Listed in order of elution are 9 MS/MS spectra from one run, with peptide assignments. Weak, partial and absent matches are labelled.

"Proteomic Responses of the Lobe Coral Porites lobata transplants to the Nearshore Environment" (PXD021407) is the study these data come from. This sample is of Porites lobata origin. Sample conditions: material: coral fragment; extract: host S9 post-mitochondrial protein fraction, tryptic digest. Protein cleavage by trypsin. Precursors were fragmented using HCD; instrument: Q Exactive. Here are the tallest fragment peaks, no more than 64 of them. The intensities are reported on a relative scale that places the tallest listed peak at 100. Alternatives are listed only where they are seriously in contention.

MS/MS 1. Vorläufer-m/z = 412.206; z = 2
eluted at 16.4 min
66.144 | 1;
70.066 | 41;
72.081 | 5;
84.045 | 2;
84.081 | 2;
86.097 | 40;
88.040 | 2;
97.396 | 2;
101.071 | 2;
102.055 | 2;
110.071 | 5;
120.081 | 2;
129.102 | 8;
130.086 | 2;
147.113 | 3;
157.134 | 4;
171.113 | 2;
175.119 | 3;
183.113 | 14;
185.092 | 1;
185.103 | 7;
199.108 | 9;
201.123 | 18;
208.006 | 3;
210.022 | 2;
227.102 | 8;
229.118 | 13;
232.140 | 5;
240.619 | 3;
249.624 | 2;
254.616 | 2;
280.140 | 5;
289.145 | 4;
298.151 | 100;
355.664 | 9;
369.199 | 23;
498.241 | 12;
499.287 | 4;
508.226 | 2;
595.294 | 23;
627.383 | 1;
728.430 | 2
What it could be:
1. LDPEHGR (95%)
Modified residues: none
Monoisotopic mass: 822.3984 Da
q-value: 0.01
Order not fixed by the main ion series: none
Matched peaks: 298.151 y5^2+ | 70.066 immonium P | 86.097 immonium L/I | 369.199 y3 | 595.294 y5 | 201.123 a2 | 229.118 b2 | 498.241 y4 | 199.108 PE-CO internal | 355.664 y6^2+ | 227.102 PE internal | 110.071 immonium H | 232.140 y2 | 289.145 y5-H2O^2+ | 175.119 y1 | 240.619 y4-H2O^2+ | 88.040 immonium D | 249.624 y4^2+ | 84.045 immonium E-H2O | 102.055 immonium E

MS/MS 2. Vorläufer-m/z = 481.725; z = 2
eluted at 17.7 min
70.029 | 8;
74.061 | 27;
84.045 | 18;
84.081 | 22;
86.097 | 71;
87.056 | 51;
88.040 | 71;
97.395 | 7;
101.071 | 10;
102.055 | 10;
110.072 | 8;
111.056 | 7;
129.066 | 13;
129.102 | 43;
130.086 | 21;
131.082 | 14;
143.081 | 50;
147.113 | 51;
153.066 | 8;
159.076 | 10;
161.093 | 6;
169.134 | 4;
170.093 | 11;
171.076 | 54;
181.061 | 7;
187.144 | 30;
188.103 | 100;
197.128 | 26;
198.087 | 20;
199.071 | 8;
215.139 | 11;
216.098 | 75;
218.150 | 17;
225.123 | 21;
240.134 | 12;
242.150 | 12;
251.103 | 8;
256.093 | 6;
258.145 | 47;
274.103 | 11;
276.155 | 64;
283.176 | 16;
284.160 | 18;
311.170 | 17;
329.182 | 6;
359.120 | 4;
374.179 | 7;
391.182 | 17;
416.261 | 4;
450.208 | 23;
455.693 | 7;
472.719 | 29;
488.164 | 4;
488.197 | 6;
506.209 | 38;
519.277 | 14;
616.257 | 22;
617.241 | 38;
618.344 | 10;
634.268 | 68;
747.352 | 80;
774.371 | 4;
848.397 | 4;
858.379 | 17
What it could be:
1. NTLQDDEK (99%)
Modified residues: none
Monoisotopic mass: 961.4353 Da
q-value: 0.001
Order not fixed by the main ion series: none
Matched peaks: 188.103 a2 | 747.352 y6 | 216.098 b2 | 86.097 immonium L/I | 88.040 immonium D | 634.268 y5 | 276.155 y2 | 147.113 y1 | 87.056 a1 | 258.145 y2-H2O | 129.102 y1-H2O | 617.241 y5-NH3 | 506.209 y4 | 187.144 TL-CO internal | 472.719 precursor-H2O^2+ | 74.061 immonium T | 197.128 TL-H2O internal | 616.257 y5-H2O | 84.081 immonium K-NH3 | 130.086 y1-NH3 | 198.087 b2-H2O | 84.045 immonium E-H2O | 311.170 b3-H2O | 391.182 y3 | 242.150 LQ internal | 215.139 TL internal | 102.055 immonium E | 101.071 immonium Q | 199.071 b2-NH3 | 374.179 y6^2+ | 329.182 b3 | 488.197 y4-H2O | 488.164 QDDE internal | 848.397 y7 | 359.120 QDD internal

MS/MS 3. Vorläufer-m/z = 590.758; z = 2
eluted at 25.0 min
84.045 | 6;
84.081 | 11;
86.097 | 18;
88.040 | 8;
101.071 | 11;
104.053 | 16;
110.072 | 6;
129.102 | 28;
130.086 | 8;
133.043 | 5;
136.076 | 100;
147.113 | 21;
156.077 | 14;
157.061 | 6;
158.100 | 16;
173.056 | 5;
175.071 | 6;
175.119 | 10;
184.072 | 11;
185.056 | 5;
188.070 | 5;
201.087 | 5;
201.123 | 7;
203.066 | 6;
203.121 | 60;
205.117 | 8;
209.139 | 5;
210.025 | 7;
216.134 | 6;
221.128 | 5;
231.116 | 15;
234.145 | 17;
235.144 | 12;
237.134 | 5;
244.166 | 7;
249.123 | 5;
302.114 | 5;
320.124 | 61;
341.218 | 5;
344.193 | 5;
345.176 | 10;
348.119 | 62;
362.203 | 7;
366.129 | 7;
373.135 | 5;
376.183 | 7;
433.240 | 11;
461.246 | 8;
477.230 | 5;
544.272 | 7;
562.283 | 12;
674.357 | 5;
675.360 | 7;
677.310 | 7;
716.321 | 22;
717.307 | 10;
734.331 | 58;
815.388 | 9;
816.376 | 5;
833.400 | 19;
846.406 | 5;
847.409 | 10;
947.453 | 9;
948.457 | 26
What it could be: no reliable match

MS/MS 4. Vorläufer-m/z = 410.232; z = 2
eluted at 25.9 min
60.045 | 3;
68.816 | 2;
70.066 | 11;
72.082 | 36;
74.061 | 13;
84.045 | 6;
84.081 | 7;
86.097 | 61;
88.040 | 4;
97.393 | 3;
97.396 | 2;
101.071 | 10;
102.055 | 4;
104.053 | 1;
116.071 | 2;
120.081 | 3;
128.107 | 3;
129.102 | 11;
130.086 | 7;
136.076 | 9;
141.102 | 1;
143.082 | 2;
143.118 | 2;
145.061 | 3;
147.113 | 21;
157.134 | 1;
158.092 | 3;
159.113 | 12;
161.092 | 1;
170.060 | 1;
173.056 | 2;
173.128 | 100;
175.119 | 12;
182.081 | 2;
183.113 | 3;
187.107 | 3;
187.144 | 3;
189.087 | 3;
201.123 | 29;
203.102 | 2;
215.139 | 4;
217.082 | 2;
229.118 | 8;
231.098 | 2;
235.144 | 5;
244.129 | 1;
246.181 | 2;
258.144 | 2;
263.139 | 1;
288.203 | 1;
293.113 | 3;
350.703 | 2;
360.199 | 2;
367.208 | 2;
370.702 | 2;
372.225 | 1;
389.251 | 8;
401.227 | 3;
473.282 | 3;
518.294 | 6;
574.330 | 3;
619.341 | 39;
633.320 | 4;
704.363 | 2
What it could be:
1. TVTETLR (80%)
2. other (20%)
Matched peaks: 173.128 a2 | 86.097 immonium L/I | 619.341 y5 | 72.082 immonium V | 201.123 b2 | 74.061 a1 | 175.119 y1 | 389.251 y3 | 518.294 y4 | 84.045 immonium E-H2O | 102.055 immonium E | 215.139 TL internal | 187.144 TL-CO internal | 401.227 precursor-H2O^2+ | 158.092 y1-NH3 | 183.113 b2-H2O | 231.098 TE internal | 350.703 y6-H2O^2+ | 203.102 TE-CO internal | 288.203 y2 | 372.225 y3-NH3

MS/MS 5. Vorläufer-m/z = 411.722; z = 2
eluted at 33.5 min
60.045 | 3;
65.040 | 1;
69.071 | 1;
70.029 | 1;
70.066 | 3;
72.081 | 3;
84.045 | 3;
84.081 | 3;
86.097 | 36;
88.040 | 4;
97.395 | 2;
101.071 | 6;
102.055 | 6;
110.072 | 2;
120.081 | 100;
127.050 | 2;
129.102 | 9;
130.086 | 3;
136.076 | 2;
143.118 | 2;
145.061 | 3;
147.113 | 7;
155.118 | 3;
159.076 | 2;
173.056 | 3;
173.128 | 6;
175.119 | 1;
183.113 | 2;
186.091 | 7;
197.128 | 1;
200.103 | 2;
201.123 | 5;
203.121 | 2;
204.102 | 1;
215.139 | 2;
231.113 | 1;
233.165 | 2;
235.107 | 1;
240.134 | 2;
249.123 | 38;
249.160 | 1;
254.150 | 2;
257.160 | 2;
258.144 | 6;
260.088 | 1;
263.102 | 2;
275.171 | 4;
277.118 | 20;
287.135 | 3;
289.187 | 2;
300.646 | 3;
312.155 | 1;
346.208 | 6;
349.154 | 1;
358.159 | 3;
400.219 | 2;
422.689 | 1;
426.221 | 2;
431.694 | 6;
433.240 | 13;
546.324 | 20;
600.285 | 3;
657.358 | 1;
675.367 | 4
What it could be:
1. FEISAQK (95%)
Modified residues: none
Monoisotopic mass: 821.4283 Da
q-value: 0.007
Order not fixed by the main ion series: none
Matched peaks: 120.081 immonium F | 249.123 a2 | 86.097 immonium L/I | 546.324 y5 | 277.118 b2 | 433.240 y4 | 129.102 y1-H2O | 147.113 y1 | 346.208 y3 | 101.071 immonium Q | 258.144 y2-NH3 | 102.055 immonium E | 173.128 IS-CO internal | 201.123 IS internal | 275.171 y2 | 675.367 y6 | 84.045 immonium E-H2O | 60.045 immonium S | 84.081 immonium K-NH3 | 130.086 y1-NH3 | 287.135 SAQ internal | 257.160 y2-H2O | 400.219 ISAQ internal | 200.103 AQ internal | 159.076 SA internal | 183.113 IS-H2O internal | 657.358 y6-H2O

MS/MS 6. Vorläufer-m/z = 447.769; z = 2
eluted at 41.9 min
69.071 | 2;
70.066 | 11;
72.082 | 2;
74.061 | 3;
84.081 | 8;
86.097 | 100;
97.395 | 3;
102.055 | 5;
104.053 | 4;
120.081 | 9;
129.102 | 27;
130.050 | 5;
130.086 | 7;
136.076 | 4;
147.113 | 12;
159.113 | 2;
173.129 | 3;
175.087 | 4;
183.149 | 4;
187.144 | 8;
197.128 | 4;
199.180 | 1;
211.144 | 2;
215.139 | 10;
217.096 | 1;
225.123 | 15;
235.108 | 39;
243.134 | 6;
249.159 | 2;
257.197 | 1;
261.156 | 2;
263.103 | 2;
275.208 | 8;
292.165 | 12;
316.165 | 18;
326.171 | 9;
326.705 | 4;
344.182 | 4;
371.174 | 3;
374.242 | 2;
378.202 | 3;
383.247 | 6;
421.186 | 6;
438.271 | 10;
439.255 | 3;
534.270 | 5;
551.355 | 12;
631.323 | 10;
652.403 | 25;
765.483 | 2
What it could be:
1. ELTLPPPK (75%)
2. other (25%)
Matched peaks: 86.097 immonium L/I | 129.102 y1-H2O | 652.403 y6 | 225.123 b2-H2O | 551.355 y5 | 292.165 PPP internal | 147.113 y1 | 70.066 immonium P | 215.139 a2 | 438.271 y4 | 326.171 b3-H2O | 84.081 immonium K-NH3 | 130.086 y1-NH3 | 243.134 b2 | 383.247 y7^2+ | 102.055 a1 | 344.182 b3 | 326.705 y6^2+ | 183.149 LP-CO internal | 74.061 immonium T | 439.255 precursor-NH3^2+ | 374.242 y7-H2O^2+ | 211.144 LP internal | 765.483 y7

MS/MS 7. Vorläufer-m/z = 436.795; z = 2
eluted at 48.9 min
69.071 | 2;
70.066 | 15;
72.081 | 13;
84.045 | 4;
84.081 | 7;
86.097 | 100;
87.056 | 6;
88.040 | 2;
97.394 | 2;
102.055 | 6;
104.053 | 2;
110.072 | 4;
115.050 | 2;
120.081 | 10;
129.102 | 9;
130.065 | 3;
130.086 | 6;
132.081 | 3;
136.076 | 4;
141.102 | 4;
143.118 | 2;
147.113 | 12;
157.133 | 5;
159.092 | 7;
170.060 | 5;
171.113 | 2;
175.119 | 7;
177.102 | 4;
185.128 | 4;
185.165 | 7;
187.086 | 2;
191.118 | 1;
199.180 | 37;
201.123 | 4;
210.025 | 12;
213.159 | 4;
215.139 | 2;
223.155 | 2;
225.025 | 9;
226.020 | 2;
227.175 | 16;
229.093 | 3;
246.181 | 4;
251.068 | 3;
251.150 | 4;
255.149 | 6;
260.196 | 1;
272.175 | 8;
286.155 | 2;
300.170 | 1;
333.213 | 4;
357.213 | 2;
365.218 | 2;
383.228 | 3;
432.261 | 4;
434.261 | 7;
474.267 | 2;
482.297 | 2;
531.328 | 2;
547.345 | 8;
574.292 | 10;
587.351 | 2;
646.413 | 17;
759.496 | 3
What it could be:
1. ILVITSVK (98%)
Modified residues: none
Monoisotopic mass: 871.5743 Da
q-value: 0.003
Order not fixed by the main ion series: none
Matched peaks: 86.097 immonium L/I | 199.180 a2 | 646.413 y6 | 227.175 b2 | 72.081 immonium V | 147.113 y1 | 129.102 y1-H2O | 547.345 y5 | 84.081 immonium K-NH3 | 434.261 y4 | 185.165 LV-CO internal | 130.086 y1-NH3 | 333.213 y3 | 213.159 LV internal | 246.181 y2 | 759.496 y7 | 215.139 IT internal

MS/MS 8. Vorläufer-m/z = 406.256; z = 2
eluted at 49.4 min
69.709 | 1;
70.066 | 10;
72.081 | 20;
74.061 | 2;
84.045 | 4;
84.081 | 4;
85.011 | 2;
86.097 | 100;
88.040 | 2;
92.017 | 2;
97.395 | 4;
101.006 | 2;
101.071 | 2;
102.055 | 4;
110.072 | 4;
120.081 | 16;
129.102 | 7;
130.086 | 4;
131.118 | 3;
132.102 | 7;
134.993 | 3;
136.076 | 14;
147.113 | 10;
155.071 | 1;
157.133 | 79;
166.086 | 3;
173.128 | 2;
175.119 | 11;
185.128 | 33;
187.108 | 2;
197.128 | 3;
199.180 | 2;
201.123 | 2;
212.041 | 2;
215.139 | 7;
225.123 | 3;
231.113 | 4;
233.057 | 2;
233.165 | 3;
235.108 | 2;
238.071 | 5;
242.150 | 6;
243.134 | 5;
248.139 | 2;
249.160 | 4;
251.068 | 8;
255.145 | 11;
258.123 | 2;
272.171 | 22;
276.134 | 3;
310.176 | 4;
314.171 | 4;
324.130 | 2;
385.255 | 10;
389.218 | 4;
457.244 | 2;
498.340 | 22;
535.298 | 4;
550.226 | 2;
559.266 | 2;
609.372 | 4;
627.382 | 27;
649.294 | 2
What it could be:
1. ALEIIPR (70%)
2. other (30%)
Matched peaks: 86.097 immonium L/I | 157.133 a2 | 185.128 b2 | 627.382 y5 | 498.340 y4 | 272.171 y2 | 175.119 y1 | 255.145 y2-NH3 | 70.066 immonium P | 385.255 y3 | 215.139 LE-CO internal | 243.134 LE internal | 102.055 immonium E | 609.372 y5-H2O | 314.171 b3 | 84.045 immonium E-H2O | 225.123 LE-H2O internal

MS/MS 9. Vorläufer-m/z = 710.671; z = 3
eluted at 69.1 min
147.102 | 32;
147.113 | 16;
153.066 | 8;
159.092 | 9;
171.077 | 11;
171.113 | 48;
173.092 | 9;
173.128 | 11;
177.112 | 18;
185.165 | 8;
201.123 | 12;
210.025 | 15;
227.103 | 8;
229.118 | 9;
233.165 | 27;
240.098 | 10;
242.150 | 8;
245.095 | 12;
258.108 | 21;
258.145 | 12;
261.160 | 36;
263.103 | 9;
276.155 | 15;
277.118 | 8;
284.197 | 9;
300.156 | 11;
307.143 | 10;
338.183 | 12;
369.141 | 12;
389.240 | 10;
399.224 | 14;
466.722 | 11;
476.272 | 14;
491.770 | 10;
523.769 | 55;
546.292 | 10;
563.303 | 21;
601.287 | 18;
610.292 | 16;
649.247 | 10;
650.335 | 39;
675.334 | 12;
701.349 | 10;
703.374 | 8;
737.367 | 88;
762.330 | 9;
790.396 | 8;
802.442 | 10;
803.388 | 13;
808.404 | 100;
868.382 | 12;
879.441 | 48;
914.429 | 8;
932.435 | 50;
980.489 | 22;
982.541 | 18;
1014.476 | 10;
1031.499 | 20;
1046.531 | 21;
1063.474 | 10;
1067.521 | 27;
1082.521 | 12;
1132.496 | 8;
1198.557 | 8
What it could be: unassigned